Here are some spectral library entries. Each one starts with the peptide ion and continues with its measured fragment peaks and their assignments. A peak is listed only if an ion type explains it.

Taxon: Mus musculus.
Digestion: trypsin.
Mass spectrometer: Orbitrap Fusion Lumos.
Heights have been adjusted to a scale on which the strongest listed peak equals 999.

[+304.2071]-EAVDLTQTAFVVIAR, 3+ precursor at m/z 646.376
101.07 79 imm. Q
120.08 141 imm. F
158.09 48 y1-NH3
175.12 191 y1
212.10 93 int(TQ-H2O)
219.11 49 int(AF)
230.11 66 int(TQ)
246.16 65 y2
247.15 53 int(FV)
305.22 69 tag ion
342.22 46 y3-NH3
359.24 51 y3
434.26 201 b1
458.31 126 y4
505.29 298 b2
557.38 132 y5
604.37 160 b3
704.45 276 y6
719.39 999 b4
775.49 287 y7
832.48 289 b5
876.54 243 y8
933.53 90 b6
987.57 65 y9-NH3
1004.59 107 y9
1105.64 57 y10
Confidence: secure, 99%

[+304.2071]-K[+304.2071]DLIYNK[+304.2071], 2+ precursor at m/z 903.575
305.22 612 tag ion
451.32 595 y1
565.36 332 y2
728.43 471 y3
737.52 261 b1
841.53 277 y4
852.54 999 b2
954.59 320 y5
965.62 422 b3
1050.72 252 a4
1078.71 412 b4
Confidence: secure, 99%